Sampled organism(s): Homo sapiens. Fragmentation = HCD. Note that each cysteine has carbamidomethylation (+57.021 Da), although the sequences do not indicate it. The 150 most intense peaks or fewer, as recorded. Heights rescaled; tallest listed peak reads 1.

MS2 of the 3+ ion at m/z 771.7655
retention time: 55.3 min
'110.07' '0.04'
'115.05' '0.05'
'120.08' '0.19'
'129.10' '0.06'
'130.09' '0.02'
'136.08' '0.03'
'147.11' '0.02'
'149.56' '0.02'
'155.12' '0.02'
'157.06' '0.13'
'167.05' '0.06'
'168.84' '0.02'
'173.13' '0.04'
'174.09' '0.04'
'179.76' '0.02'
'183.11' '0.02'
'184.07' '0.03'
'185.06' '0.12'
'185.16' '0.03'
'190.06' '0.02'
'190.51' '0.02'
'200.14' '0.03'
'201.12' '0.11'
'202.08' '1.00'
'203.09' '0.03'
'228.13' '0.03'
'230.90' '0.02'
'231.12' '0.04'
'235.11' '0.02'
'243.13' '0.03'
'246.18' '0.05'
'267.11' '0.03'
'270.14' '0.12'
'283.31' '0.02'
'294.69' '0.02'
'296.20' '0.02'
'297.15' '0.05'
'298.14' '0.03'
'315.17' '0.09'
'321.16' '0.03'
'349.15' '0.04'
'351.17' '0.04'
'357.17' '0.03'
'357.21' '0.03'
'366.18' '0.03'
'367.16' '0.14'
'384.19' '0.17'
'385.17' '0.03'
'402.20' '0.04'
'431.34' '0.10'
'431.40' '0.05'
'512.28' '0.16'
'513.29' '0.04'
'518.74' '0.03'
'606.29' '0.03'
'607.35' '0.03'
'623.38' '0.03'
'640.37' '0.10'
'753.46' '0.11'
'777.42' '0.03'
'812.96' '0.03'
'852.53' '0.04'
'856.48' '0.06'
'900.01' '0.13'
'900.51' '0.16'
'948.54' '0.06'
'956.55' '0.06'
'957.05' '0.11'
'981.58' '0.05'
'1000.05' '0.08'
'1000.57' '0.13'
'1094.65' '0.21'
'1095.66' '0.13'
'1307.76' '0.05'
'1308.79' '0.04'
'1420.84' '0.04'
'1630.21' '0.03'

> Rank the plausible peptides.
SNLSLSSGFLNVLEVLKHEVK
Match confidence: 99%

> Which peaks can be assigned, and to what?
110.07 → immonium H
120.08 → immonium F
129.10 → y1-H2O
130.09 → y1-NH3
147.11 → y1
173.13 → internal LS-CO
174.09 → a2
183.11 → internal LS-H2O
184.07 → b2-H2O
185.06 → b2-NH3
200.14 → internal NL-CO
201.12 → internal LS
202.08 → b2
203.09 → b2 isotope
228.13 → internal NL
243.13 → internal LE
246.18 → y2
267.11 → internal HE
297.15 → b3-H2O
298.14 → b3-NH3
315.17 → b3
357.21 → y3-H2O
366.18 → internal HEV
384.19 → b4-H2O
385.17 → b4-NH3
402.20 → b4
512.28 → y4
513.29 → y4 isotope
640.37 → y5
753.46 → y6
812.96 → y14++
852.53 → y7
856.48 → y15++
900.01 → y16++
900.51 → y16++ isotope
956.55 → y17++
957.05 → y17++ isotope
981.58 → y8
1000.05 → y18++
1094.65 → y9
1095.66 → y9 isotope
1307.76 → y11
1420.84 → y12

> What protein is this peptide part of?
Guanine deaminase (GDA, Q9Y2T3), residues 304 to 324.

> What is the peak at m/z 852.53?
For m/z 852.53, the assignment is y7: the last 7 residues (VLKHEVK), charge 1+.

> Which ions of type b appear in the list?
b2, b3 and b4.

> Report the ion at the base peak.
What appears at m/z 202.08 is b2, namely the first 2 residues (SN), charge 1+.